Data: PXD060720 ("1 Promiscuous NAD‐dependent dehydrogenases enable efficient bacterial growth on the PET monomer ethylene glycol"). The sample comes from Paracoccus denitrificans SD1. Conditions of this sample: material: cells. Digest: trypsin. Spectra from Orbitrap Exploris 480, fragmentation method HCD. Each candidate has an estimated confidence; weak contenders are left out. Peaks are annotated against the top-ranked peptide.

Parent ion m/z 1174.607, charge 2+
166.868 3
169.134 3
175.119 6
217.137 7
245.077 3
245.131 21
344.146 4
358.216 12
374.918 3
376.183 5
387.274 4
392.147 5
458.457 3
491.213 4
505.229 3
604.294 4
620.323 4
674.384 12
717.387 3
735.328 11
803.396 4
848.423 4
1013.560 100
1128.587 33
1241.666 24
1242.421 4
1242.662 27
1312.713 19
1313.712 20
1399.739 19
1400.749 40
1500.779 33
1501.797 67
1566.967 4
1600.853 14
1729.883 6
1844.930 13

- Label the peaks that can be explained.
  175.119 is y1+ | 217.137 is a2+ | 245.077 is internal DE | 245.131 is b2+ | 344.146 is internal DEV | 358.216 is b3+ | 387.274 is y3+ | 392.147 is internal FDE | 491.213 is internal FDEV | 505.229 is internal LFDE | 674.384 is y6+ | 848.423 is b7+ | 1013.560 is y9+ | 1128.587 is y10+ | 1241.666 is y11+ | 1242.662 is y11+ iso1 | 1312.713 is y12+ | 1313.712 is y12+ iso1 | 1399.739 is y13+ | 1500.779 is y14+

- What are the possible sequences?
  LMLFDEVTSALDPELTGEVLR (0.99)

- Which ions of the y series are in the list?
  y1, y3, y6, y9, y10, y11, y12, y13 and y14.

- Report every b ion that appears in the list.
  b2, b3 and b7.

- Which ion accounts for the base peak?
  m/z 1013.560 is identified as y9+, representing the last 9 residues (PELTGEVLR), charge 1+.